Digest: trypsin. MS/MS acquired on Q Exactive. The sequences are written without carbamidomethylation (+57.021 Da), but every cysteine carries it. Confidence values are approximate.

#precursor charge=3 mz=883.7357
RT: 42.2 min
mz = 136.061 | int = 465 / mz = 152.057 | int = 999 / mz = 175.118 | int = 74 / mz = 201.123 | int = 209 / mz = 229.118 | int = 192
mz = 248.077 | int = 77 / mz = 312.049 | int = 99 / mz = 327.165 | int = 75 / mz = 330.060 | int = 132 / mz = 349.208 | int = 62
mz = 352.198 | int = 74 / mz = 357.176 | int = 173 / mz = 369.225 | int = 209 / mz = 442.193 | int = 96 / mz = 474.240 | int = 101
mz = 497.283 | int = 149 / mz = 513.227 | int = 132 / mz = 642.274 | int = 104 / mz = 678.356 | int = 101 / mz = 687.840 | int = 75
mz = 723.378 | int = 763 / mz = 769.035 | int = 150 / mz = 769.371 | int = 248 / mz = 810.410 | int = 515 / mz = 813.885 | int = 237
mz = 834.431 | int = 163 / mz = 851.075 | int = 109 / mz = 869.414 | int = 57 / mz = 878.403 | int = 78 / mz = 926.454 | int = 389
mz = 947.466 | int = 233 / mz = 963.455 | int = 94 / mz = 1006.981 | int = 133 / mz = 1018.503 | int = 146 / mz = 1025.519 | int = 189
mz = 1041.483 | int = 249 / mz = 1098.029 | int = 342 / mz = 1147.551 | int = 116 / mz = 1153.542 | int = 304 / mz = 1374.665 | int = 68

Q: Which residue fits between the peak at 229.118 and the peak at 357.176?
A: The gap amounts to 128.058; the matching residue is glutamine (Q) at residue mass 128.059.

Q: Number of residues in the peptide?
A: Residue count: 23.

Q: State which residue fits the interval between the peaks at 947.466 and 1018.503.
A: The residue matching the gap of 71.037 is alanine (A), residue mass 71.037.

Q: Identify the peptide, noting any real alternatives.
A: VEQLS(ph)SGLEHDNLEAHSPEQPPR
Conf.: 0.85
Next best: VEQLSS(ph)GLEHDNLEAHSPEQPPR (prob. 0.10)
These differ only in where the modification sits.

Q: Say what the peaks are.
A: 175.118: y_1; 201.123: a_2; 229.118: b_2; 352.198: y_3-NH3; 357.176: b_3; 369.225: y_3; 442.193: int(SPEQ); 474.240: y_8++; 497.283: y_4; 687.840: y_12++; 723.378: y_6; 810.410: y_7; 813.885: y_14++; 851.075: precursor-H3PO4+++; 878.403: y_15++; 947.466: y_8; 963.455: y_17++; 1006.981: y_18++; 1018.503: y_9; 1041.483: y_19-H3PO4++; 1098.029: y_20-H3PO4++; 1147.551: y_10; 1374.665: y_12

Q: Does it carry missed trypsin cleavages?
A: No, none.

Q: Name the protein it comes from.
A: Pyridoxal-dependent decarboxylase domain-containing protein 1 (Pdxdc1, Q99K01), residues 732 to 754.